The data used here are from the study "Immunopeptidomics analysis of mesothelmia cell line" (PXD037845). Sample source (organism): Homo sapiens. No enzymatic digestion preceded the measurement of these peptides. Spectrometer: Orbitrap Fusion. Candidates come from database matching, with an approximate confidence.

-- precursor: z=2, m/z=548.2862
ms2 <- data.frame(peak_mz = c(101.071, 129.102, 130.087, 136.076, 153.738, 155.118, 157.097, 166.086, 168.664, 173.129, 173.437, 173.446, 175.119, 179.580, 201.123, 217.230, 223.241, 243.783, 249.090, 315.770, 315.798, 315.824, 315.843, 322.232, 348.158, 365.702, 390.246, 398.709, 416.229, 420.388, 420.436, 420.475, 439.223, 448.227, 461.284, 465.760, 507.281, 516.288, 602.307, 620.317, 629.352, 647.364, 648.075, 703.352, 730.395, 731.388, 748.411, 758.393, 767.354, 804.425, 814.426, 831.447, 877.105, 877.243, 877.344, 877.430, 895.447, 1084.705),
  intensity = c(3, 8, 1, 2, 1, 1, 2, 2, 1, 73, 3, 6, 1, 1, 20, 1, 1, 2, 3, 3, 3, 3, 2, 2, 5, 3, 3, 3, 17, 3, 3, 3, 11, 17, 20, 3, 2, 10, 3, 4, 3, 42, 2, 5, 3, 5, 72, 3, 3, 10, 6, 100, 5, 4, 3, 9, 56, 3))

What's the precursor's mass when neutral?
1094.558 Da, from (m/z − 1.00728) × 2.

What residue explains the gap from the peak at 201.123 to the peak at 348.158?
The step is 147.035; methionine (M) with oxidation has residue mass 147.035 and matches it.

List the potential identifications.
TVM[+15.9949]TWARSK
Estimated probability: 99%

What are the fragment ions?
y1-H2O at 129.102 | y1-NH3 at 130.087 | a2 at 173.129 | b2 at 201.123 | int. M[+15.9949]T at 249.090 | b3 at 348.158 | y6-H2O²⁺ at 365.702 | y3 at 390.246 | y7-CH4SO²⁺ at 416.229 | y7-H2O²⁺ at 439.223 | y7²⁺ at 448.227 | y4 at 461.284 | p-CH4SO²⁺ at 516.288 | y5-H2O at 629.352 | y5 at 647.364 | y6-H2O at 730.395 | y6-NH3 at 731.388 | y6 at 748.411 | y7-CH4SO at 831.447 | y7-H2O at 877.430 | y7 at 895.447

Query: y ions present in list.
y3, y4, y5, y6 and y7.

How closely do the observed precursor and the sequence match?
The expected m/z is 548.2844, making the error +3.3 ppm.

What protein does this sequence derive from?
Adenylate kinase 7 (AK7, Q96M32), residues 154 to 162.

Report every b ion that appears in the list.
b2 and b3.